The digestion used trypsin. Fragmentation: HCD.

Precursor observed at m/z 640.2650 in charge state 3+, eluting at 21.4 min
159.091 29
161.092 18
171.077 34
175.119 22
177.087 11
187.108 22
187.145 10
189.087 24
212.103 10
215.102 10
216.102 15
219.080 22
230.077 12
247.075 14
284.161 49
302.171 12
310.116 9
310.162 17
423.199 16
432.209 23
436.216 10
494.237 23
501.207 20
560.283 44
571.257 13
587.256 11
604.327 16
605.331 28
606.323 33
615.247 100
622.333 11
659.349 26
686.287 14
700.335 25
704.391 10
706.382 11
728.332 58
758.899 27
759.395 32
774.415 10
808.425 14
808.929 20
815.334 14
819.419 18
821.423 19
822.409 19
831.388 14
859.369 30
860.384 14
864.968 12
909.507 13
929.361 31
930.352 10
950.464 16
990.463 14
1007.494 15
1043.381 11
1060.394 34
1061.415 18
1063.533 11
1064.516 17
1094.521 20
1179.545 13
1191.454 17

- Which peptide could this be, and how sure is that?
  RDDNNLMMNEDTC(cam)YK - 99%

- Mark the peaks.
  615.247 (b_5) | 728.332 (b_6) | 1060.394 (y_8) | 929.361 (y_7) | 859.369 (b_7) | 700.335 (a_6) | 501.207 (b_4) | 1191.454 (y_9) | 686.287 (y_5) | 815.334 (y_6) | 571.257 (y_4) | 1043.381 (y_8-NH3) | 587.256 (a_5)

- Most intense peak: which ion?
  Identity of m/z 615.247: b_5 - the first 5 residues (RDDNN), charge 1+.

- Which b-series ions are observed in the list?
  b4, b5, b6 and b7.

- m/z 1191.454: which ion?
  m/z 1191.454: y_9, the last 9 residues (MMNEDTCYK), charge 1+.

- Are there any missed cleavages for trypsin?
  1 missed, following R1.